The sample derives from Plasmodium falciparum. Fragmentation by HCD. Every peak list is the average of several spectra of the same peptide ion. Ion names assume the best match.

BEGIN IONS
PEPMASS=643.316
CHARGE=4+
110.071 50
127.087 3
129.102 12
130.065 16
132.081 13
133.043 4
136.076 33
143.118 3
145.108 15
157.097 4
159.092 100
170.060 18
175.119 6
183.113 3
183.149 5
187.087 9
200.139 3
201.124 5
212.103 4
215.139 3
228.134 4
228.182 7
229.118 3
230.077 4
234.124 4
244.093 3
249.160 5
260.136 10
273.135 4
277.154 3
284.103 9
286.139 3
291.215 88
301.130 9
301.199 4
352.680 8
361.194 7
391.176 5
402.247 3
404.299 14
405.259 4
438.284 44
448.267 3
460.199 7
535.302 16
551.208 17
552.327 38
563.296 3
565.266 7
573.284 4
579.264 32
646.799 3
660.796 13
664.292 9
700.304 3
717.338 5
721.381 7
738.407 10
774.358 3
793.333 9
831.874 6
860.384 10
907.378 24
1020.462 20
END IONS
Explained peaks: 291.215 = y1 +K[iTRAQ4plex]; 438.284 = y2 +F; 552.327 = y3 +N; 738.407 = y4 +W; 260.136 = b1 +[iTRAQ4plex]-D; 391.176 = b2 +M; 551.208 = b3 +C[Carbamidomethyl]; 664.292 = b4 +I; 793.333 = b5 +E; 907.378 = b6 +N; 1020.462 = b7 +I; 579.264 = b8++ +H; 660.796 = b9++ +Y; 717.338 = b10++ +L; 774.358 = b11++ +N; 831.874 = b12++ +D; 860.384 = b13++ +G; 535.302 = y3-NH3; 721.381 = y4-NH3; 361.194 = y4-NH3++; 200.139 = NI-CO internal; 228.134 = NI internal; 230.077 = ND internal; 244.093 = EN internal; 249.160 = YL-CO internal; 273.135 = HY-CO internal; 277.154 = YL internal; 286.139 = DGL internal; 301.130 = HY internal; 110.071 = Imm-H; 133.043 = Imm-C(cam); 136.076 = Imm-Y; 159.092 = Imm-W; 145.108 = intact tag
Potential peptides:
1) [iTRAQ4plex]-DMC[Carbamidomethyl]IENIHYLNDGLWNFK[iTRAQ4plex] - 99%
Mods: an iTRAQ 4-plex tag on the N-terminus, carbamidomethylation on C3 and an iTRAQ 4-plex tag on K18; Monoisotopic mass: 2569.2337 Da; Explained intensity: 76%; Residues the ladder does not order: none